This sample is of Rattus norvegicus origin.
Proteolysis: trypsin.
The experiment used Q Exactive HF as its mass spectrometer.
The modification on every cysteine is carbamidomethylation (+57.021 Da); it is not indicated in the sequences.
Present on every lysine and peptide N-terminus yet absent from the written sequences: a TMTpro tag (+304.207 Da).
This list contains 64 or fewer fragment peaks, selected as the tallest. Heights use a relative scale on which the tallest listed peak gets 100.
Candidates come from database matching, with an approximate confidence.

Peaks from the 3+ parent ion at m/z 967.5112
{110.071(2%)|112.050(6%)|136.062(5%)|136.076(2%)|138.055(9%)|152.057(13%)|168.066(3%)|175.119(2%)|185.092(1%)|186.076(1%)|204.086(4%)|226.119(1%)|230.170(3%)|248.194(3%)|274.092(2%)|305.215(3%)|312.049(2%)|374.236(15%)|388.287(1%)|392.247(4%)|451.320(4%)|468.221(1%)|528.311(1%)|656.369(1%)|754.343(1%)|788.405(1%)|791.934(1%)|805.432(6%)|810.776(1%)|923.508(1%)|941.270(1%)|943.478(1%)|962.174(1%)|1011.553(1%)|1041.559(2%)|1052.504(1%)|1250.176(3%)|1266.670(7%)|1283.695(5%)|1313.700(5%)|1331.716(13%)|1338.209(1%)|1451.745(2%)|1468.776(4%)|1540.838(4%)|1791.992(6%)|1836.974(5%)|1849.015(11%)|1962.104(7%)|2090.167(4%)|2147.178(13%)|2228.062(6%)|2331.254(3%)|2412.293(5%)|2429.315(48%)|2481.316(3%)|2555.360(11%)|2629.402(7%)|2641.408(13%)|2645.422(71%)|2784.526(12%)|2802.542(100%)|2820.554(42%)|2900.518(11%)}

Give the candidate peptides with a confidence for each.
S[Phospho]PGQGQLGPLLGQPQPRPPPQGGPR (confident, 99%)

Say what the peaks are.
175.119 → y1
805.432 → y8
1283.695 → y12
1468.776 → y14
1791.992 → y17
1849.015 → y18
1962.104 → y19
2090.167 → y20
2147.178 → y21
2429.315 → y24
754.343 → b4
1052.504 → b7
788.405 → y8-17
1041.559 → y10-17
1266.670 → y12-17
1451.745 → y14-17
2412.293 → y24-17
528.311 → b3-98
656.369 → b4-98
1011.553 → b8-98
2900.518 → precursor
468.221 → internal-PGQGQ
305.215 → tag ion

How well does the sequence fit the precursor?
Error -0.9 ppm vs. calculated m/z 967.5120.

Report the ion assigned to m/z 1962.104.
Identity of m/z 1962.104: y19 - the last 19 residues (LGPLLGQPQPRPPPQGGPR), charge 1+.

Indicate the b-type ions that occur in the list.
b4 and b7.